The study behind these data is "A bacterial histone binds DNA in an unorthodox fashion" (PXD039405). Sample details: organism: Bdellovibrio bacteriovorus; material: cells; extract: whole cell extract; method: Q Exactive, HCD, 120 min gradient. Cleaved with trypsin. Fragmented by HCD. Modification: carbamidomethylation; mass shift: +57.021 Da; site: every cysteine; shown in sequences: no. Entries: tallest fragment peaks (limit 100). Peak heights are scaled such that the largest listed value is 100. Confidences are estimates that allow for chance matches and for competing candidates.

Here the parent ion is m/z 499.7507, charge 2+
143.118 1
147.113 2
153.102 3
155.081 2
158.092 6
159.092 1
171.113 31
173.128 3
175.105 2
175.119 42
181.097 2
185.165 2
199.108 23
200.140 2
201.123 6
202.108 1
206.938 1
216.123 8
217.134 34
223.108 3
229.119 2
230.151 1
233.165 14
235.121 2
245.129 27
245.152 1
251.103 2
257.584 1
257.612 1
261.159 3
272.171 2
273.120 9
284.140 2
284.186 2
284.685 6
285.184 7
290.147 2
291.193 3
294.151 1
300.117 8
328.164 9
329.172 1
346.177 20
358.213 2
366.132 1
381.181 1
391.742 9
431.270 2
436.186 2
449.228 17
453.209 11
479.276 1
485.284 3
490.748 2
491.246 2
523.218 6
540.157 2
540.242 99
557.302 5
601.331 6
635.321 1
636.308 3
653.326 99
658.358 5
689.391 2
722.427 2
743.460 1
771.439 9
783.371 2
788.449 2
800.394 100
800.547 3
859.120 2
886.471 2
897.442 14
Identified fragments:
158.09	y1-NH3+
171.11	a2+
173.13	internal-IS-CO
175.12	y1+
181.10	b2-H2O+
199.11	b2+
201.12	internal-IS
217.13	internal-PF-CO
223.11	internal-SY-CO
233.17	internal-FI-CO
245.13	internal-PF
251.10	internal-SY
261.16	internal-FI
273.12	y2-NH3+
290.15	y2+
328.16	b3-H2O+
346.18	b3+
358.21	internal-PFI
366.13	internal-SYD
436.19	y3-NH3+
449.23	y7++
453.21	y3+
490.75	prec-H2O++
491.25	prec-H2O++ isotope
523.22	y4-NH3+
540.24	y4+
635.32	y5-H2O+
653.33	y5+
783.37	y6-NH3+
800.39	y6+
897.44	y7+
Sequence: TPFISYDR
Probability: 0.99
PTMs: none
Chemical formula: C46H67N11O14
Backbone bonds with an ion: 7 of 7
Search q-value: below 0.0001
Precursor neutral mass: 997.487 Da
Order taken from the database: none